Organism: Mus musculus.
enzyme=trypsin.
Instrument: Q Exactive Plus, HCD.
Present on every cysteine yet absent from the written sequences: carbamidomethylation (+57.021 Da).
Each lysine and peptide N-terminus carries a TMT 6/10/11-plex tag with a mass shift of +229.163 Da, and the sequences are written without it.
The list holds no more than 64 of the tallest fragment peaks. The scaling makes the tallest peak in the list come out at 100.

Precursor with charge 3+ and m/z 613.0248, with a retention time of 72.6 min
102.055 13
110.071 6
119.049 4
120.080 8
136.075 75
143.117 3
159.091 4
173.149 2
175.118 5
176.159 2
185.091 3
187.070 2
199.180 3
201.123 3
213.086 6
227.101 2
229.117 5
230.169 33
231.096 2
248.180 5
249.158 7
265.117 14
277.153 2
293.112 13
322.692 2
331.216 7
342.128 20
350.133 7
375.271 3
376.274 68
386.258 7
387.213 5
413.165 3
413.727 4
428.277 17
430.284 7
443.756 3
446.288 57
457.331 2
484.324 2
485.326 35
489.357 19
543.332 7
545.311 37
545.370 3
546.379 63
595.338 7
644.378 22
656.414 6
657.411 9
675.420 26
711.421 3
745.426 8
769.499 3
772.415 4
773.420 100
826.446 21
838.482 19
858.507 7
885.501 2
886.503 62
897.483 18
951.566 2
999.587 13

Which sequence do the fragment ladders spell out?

The 3+ precursor at m/z 613.0248 corresponds to a neutral mass of 1836.053 Da.

Starting from water plus a proton (19.018), the y series reads from the C-terminus:
y1 376.274: +357.256 = K(+229.16)
y2 489.357: +113.083 = L/I
y3 546.379: +57.022 = G
y4 675.420: +129.041 = E
y5 838.482: +163.062 = Y
y6 951.566: +113.084 = L/I
From the final y ion to the whole peptide (MH+): 885.49 = an open gap

Beginning at a proton (1.007), read the b ions from the N-terminus:
b1 331.216: +330.209 = T with the terminal +229.16
b2 430.284: +99.068 = V
b3 545.311: +115.027 = D
b4 644.378: +99.067 = V
b5 773.420: +129.042 = E
b6 886.503: +113.083 = L/I
b7 999.587: +113.084 = L/I

The peptide assignment is TVDVELIYEGIK, for which the calculated mass is 1836.065 Da. These steps cannot tell L from I.

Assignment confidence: 0.99
Fragment ions: 376.274 y1 | 489.357 y2 | 546.379 y3 | 675.420 y4 | 838.482 y5 | 951.566 y6 | 331.216 b1 | 430.284 b2 | 545.311 b3 | 644.378 b4 | 773.420 b5 | 886.503 b6 | 999.587 b7 | 657.411 y4-H2O | 745.426 a5 | 858.507 a6 | 187.070 internal EG | 201.123 internal VE-CO | 229.117 internal VE | 249.158 internal IY-CO | 265.117 internal YE-CO | 277.153 internal IY | 293.112 internal YE | 350.133 internal YEG | 102.055 E immonium | 136.075 Y immonium | 230.169 tag ion